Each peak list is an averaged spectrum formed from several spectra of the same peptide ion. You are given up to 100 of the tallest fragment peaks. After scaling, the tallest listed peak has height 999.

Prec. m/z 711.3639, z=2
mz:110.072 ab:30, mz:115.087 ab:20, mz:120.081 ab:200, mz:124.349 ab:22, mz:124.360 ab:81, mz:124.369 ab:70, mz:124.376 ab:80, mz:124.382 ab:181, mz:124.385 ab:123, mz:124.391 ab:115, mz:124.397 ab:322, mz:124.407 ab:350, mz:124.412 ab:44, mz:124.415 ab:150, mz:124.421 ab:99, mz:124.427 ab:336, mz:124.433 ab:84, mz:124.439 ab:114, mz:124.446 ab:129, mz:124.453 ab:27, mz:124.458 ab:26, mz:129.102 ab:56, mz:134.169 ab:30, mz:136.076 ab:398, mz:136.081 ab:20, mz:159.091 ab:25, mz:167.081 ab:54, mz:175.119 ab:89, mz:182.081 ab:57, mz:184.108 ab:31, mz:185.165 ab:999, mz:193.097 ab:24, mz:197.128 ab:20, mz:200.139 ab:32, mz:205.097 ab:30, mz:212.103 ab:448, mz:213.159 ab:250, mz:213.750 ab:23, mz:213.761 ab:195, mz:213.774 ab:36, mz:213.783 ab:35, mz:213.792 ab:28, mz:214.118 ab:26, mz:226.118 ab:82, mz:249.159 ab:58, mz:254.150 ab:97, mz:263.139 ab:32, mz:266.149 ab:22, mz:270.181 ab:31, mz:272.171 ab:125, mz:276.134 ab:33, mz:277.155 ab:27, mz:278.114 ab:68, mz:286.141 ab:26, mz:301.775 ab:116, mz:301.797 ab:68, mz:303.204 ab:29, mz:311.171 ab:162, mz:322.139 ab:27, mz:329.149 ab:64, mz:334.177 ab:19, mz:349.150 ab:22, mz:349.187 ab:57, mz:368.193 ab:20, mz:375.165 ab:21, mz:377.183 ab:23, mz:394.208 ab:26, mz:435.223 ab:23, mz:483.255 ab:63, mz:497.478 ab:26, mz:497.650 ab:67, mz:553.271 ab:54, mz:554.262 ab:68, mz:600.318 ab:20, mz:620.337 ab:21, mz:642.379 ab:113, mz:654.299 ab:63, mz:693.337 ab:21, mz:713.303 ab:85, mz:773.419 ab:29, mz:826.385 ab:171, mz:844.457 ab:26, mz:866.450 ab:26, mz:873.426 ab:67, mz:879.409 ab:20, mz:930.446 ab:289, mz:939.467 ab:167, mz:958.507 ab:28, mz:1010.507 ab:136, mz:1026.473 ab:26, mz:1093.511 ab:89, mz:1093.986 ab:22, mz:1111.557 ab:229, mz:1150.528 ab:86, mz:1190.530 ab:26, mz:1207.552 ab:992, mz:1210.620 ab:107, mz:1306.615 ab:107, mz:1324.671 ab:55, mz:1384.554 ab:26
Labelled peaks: 175.119 y1 | 553.271 y5 | 713.303 y6 | 826.385 y7 | 939.467 y8 | 1010.507 y9 | 1111.557 y10 | 1210.620 y11 | 1324.671 y12 | 212.103 b2 | 311.171 b3 | 483.255 b5 | 394.208 b4-H2O | 184.108 a2 | 322.139 int GTY | 136.076 imm Y
What it could be:
* PNVTAILC(cam)GGTYR - 99%
PTMs: carbamidomethylation on C8
Molecular formula: C61H100N18O19S
Intensity explained: 22%
Bonds covered: 9 of 12

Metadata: Sampled organism(s): Escherichia coli. The data were collected using HCD fragmentation.